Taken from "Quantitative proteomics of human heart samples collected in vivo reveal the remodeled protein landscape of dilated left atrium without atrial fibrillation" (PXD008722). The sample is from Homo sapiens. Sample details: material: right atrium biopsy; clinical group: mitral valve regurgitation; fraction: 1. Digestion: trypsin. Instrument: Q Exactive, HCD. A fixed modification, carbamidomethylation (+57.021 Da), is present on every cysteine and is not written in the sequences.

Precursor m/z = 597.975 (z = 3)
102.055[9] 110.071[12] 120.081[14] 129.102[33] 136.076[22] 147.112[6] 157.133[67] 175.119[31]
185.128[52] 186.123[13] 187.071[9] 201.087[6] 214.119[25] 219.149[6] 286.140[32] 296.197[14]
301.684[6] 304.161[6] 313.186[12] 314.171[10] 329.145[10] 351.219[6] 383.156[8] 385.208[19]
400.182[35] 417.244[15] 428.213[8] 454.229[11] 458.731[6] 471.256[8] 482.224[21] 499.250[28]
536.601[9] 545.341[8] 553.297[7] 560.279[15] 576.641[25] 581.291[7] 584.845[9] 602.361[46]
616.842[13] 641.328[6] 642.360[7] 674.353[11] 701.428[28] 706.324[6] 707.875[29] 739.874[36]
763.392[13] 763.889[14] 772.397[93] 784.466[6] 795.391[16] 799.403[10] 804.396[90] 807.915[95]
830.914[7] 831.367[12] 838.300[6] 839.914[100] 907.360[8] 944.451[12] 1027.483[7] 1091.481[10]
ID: LAEMDRDLM[Oxidation]VGKLER (very strong, 99%)
Mods: oxidation on M9
Molecular formula: C74H130N22O25S2
Backbone bonds with an ion: 13 of 14
Protein: Protein LZIC (LZIC, Q8WZA0)
Organism: Homo sapiens
Observed mass: 1790.903 Da
Fragment ions:
102.055[9](Imm-E) 110.071[12](?) 120.081[14](?) 129.102[33](?) 136.076[22](?) 147.112[6](?) 157.133[67](a2) 175.119[31](y1)
185.128[52](b2) 186.123[13](int. GK) 187.071[9](?) 201.087[6](int. AE) 214.119[25](?) 219.149[6](?) 286.140[32](?) 296.197[14](?)
301.684[6](y5^2+) 304.161[6](y2) 313.186[12](?) 314.171[10](b3) 329.145[10](?) 351.219[6](y6^2+) 383.156[8](?) 385.208[19](?)
400.182[35](?) 417.244[15](y3) 428.213[8](?) 454.229[11](?) 458.731[6](?) 471.256[8](?) 482.224[21](?) 499.250[28](?)
536.601[9](y13^3+) 545.341[8](y4) 553.297[7](?) 560.279[15](y14^3+) 576.641[25](precursor-CH4SO^3+) 581.291[7](?) 584.845[9](y10-CH4SO^2+) 602.361[46](y5)
616.842[13](y10^2+) 641.328[6](?) 642.360[7](y11-CH4SO^2+) 674.353[11](y11^2+) 701.428[28](y6) 706.324[6](?) 707.875[29](y12-CH4SO^2+) 739.874[36](y12^2+)
763.392[13](?) 763.889[14](?) 772.397[93](y13-CH4SO^2+) 784.466[6](y7-CH4SO) 795.391[16](y13-H2O^2+) 799.403[10](?) 804.396[90](y13^2+) 807.915[95](y14-CH4SO^2+)
830.914[7](y14-H2O^2+) 831.367[12](b7) 838.300[6](?) 839.914[100](y14^2+) 907.360[8](?) 944.451[12](b8) 1027.483[7](b9-CH4SO) 1091.481[10](b9)